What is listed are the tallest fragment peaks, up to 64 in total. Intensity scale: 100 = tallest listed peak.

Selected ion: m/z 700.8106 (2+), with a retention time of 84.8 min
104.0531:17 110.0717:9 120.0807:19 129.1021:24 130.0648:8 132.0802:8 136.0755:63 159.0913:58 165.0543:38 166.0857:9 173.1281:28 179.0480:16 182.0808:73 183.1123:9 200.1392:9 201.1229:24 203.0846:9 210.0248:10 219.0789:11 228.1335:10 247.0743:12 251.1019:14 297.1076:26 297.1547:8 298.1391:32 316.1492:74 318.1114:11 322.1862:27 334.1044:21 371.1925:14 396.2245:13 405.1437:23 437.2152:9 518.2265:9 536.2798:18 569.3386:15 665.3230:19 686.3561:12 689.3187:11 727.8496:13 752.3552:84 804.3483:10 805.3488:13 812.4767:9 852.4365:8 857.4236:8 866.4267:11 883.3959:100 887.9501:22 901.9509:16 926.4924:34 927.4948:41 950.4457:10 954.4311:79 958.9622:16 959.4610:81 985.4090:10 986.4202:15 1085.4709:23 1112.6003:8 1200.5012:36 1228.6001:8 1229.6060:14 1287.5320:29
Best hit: LSDMAMSEVDRF (very strong, 99%)
Modifications: none
Theoretical neutral mass: 1399.6112 Da
Matched intensity: 48%
Backbone bonds with an ion: 11 of 11
Protein: Ras/Rap GTPase-activating protein SynGAP (SYNGAP1, Q96PV0)
Protein positions: 465-476
Organism: Homo sapiens
Observed mass: 1399.607 Da
Stretches of unproven order: none
Marked peaks: y1 (166.0857) | y2 (322.1862) | y3 (437.2152) | y4 (536.2798) | y5 (665.3230) | y6 (752.3552) | y7 (883.3959) | y8 (954.4311) | y9 (1085.4709) | y10 (1200.5012) | y11 (1287.5320) | b2 (201.1229) | b3 (316.1492) | b5 (518.2265) | b2-18 (183.1123) | b3-18 (298.1391) | a2 (173.1281) | int. MA (203.0846) | int. MS (219.0789) | int. DM (247.0743) | int. DMA (318.1114) | int. SDM (334.1044) | int. SDMA (405.1437) | immonium M (104.0531) | immonium F (120.0807)

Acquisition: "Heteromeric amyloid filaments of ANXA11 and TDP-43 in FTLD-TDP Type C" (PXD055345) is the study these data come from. The sample derives from Homo sapiens. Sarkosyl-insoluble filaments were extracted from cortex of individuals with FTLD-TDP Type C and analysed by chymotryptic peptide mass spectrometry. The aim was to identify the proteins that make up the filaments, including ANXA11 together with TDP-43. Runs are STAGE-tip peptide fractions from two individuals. The sample: material: prefrontal cortex, sarkosyl-insoluble filament extract; clinical group: FTLD-TDP type C; extract: sarkosyl-insoluble, chymotrypsin digest; fraction: 2. The peptides result from digestion with chymotrypsin. Spectra were acquired by HCD fragmentation; the instrument was Q Exactive Plus.